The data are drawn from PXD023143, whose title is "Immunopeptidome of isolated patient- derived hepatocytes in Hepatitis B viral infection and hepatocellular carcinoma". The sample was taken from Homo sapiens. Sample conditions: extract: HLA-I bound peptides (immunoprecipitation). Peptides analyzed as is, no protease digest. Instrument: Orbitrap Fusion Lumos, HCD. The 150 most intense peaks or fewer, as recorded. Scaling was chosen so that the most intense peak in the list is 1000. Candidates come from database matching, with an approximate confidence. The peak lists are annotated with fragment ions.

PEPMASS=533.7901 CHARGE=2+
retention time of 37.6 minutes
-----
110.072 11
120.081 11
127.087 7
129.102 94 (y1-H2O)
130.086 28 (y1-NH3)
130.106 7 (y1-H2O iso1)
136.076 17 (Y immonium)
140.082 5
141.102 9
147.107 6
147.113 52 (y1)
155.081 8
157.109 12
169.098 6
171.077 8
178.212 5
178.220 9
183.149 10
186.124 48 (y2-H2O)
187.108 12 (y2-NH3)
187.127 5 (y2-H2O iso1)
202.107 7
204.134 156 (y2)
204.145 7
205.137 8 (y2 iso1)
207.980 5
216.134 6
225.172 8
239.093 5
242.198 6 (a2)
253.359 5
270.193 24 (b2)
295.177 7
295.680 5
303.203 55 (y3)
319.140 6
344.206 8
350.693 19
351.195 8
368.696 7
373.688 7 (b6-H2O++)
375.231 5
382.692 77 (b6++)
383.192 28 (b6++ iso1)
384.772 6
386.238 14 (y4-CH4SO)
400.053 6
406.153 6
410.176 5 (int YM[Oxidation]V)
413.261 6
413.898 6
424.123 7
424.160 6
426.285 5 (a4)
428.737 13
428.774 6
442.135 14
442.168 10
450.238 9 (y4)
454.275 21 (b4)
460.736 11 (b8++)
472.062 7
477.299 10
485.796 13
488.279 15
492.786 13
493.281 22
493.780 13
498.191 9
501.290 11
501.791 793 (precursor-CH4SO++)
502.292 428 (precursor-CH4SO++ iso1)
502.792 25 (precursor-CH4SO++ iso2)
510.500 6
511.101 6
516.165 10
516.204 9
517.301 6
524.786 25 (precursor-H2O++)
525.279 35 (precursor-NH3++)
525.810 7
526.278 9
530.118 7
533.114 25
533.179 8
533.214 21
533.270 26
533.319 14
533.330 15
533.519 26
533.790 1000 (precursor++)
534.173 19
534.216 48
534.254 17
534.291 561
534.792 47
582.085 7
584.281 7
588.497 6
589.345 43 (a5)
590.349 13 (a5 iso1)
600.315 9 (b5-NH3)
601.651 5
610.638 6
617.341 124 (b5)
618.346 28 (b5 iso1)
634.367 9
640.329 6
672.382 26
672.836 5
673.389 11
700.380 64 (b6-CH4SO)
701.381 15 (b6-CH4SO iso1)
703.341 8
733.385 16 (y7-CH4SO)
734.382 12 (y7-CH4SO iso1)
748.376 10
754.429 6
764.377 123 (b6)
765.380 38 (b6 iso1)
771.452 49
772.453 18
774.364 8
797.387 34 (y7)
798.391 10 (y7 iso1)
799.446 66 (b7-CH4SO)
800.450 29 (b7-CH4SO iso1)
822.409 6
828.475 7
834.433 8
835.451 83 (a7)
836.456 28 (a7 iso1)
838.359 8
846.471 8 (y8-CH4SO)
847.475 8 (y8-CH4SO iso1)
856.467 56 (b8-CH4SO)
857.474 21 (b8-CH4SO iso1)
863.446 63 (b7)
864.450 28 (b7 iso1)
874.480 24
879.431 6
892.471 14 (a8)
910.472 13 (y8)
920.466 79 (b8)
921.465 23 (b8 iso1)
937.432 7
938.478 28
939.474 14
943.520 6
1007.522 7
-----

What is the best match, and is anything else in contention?
1) RLPSYM[Oxidation]VGK	99%

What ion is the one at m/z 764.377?
Peak at m/z 764.377, assigned b6: the first 6 residues (RLPSYM), charge 1+.

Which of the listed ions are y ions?
y1, y2, y3, y4, y7 and y8.

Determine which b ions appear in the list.
b2, b4, b5, b6, b7 and b8.

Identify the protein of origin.
Indolethylamine N-methyltransferase (INMT, O95050), residues 200 to 208.